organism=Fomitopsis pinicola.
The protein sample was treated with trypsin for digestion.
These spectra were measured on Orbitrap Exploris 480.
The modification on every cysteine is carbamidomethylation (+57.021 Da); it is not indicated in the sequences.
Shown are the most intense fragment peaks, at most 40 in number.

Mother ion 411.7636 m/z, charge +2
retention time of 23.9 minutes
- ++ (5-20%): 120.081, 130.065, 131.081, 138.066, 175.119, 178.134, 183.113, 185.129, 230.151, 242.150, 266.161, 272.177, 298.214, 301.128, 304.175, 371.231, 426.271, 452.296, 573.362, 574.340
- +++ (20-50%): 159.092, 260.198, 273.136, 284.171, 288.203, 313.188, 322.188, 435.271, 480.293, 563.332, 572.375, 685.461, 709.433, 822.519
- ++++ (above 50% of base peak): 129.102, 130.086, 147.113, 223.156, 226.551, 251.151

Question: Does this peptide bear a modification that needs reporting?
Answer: No modification to report.

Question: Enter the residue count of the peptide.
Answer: 7 residues in total.

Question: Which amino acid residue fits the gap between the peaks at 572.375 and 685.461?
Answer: Observed difference: 113.086. Matching residue: leucine or isoleucine (L/I). Residue mass: 113.084.

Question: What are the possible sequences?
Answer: HLALQIK 0.99

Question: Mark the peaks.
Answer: 129.102 -> y1-H2O; 130.086 -> y1-NH3; 147.113 -> y1; 185.129 -> internal LA; 223.156 -> a2; 242.150 -> internal LQ; 251.151 -> b2; 260.198 -> y2; 298.214 -> internal LAL; 304.175 -> b3-H2O; 313.188 -> internal ALQ; 322.188 -> b3; 371.231 -> y3-NH3; 426.271 -> internal LALQ; 435.271 -> b4; 563.332 -> b5; 572.375 -> y5; 685.461 -> y6; 822.519 -> precursor

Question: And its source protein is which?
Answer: FAD/NAD(P)-binding domain-containing protein (DAEQUDRAFT_766315, A0A165PQH1, Daedalea quercina), residues 636 to 642; it is shared, with other genes numbering 5.

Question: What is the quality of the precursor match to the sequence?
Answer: By calculation the m/z is 411.7634, which means an error of +0.4 ppm.